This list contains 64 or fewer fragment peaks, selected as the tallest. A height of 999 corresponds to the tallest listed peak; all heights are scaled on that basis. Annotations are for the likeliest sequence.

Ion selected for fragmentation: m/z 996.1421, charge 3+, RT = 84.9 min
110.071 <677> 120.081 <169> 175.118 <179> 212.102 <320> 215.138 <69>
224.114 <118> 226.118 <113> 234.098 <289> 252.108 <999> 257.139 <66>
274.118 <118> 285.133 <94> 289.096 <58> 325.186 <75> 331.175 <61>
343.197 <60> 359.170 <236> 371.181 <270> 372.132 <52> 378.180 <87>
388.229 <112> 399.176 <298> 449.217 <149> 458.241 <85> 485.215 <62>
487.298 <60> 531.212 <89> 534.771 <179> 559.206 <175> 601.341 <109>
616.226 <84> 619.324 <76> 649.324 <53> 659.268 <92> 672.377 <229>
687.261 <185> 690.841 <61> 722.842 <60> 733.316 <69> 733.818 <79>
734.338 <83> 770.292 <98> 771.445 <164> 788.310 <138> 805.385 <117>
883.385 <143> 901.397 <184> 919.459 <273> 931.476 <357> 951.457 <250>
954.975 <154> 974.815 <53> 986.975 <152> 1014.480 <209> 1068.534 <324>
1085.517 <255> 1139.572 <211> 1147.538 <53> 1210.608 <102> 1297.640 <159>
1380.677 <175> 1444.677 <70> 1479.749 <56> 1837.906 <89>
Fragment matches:
110.07	imm H
120.08	imm F
175.12	y1
212.10	int(PN)
215.14	int(TL)
224.11	a3
234.10	b3-H2O
252.11	b3
257.14	int(HF-CO)
285.13	int(HF)
289.10	int(C[+57.0215]GA)
343.20	int(GATL)
359.17	int(PNF)
371.18	a4
388.23	y3
399.18	b4
458.24	int(PNFV)
487.30	y4
531.21	a5
534.77	y9(2+)
559.21	b5
601.34	y5
616.23	b6
649.32	y12(2+)
659.27	a7
672.38	y6
687.26	b7
690.84	y13-CH4SO(2+)
722.84	y13(2+)
771.45	y7
788.31	b8
883.39	b9-H2O
901.40	b9
919.46	y17-CH4SO(2+)
931.48	y8
951.46	y17(2+)
954.98	y18-CH4SO(2+)
974.82	precursor-CH4SO(3+)
986.98	y18(2+)
1014.48	b10
1068.53	y9
1085.52	b11
1139.57	y10
1210.61	y11
1297.64	y12
1380.68	y13-CH4SO
1444.68	y13
1479.75	y14-CH4SO
1837.91	y17-CH4SO
Call: GGHFC[+57.0215]GATLIAPNFVM[+15.9949]SAAHC[+57.0215]VANVNVR
Est. probability: 0.99
Elemental formula: C128H200N40O37S3
Calculated monoisotopic mass: 2985.4160 Da
Share of listed intensity explained: 87%
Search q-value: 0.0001
Order taken from the database: G1-H3, P12-V15, N26-V27

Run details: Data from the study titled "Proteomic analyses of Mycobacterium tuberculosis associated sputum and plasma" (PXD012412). Species listed for the study: Mycobacterium tuberculosis and Homo sapiens. Recorded for this sample: extract: FASP tryptic digest. Cleaved with trypsin. Spectra from Q Exactive, fragmentation method HCD.